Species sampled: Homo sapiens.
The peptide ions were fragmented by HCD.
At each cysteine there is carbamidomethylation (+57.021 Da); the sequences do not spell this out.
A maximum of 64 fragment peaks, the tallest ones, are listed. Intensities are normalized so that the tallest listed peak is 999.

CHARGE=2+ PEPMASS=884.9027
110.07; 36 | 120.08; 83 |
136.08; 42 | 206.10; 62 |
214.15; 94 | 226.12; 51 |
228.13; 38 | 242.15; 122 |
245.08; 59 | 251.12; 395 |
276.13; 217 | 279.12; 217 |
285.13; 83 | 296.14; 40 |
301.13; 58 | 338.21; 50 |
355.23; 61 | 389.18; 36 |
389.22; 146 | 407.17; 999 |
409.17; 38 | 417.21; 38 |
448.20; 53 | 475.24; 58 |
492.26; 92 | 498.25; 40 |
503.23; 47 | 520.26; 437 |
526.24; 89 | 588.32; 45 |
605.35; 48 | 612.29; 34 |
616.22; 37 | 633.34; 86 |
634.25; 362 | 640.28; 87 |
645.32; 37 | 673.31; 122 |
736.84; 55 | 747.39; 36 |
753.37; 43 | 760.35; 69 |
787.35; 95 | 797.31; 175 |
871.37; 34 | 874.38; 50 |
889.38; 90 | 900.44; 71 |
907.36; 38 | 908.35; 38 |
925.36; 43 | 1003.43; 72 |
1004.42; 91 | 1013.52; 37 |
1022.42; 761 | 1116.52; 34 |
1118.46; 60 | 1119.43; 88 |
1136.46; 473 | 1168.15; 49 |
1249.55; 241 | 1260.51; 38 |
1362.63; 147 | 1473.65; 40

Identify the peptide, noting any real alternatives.
MFQLINPQYHFSED (0.99)

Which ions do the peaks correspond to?
b3	407.17
y8	1022.42
y9	1136.46
b4	520.26
a2	251.12
y5	634.25
y10	1249.55
b2	279.12
int(FQ)	276.13
y6	797.31
y11	1362.63
int(FQL)	389.22
int(QL)	242.15
y11-NH3^2	673.31
int(QL-CO)	214.15
a4	492.26
y8-H2O	1004.42
int(PQYH)	526.24
b5	633.34
imm(F)	120.08
int(HF)	285.13
int(PQYHFS)	760.35
int(QLI)	355.23
y9-H2O	1118.46
y2-H2O	245.08
int(YH)	301.13
y12-H2O^2	736.84
int(YHF)	448.20
int(PQ)	226.12
a5	605.35
int(NPQY)	503.23
y7	925.36
imm(Y)	136.08
y12-NH3	1473.65
int(IN)	228.13
y7-NH3	908.35
y7-H2O	907.36
b6	747.39
imm(H)	110.07

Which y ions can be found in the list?
y5, y6, y7, y8, y9, y10 and y11.

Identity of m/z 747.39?
The signal at m/z 747.39 is annotated b6: the first 6 residues (MFQLIN), charge 1+.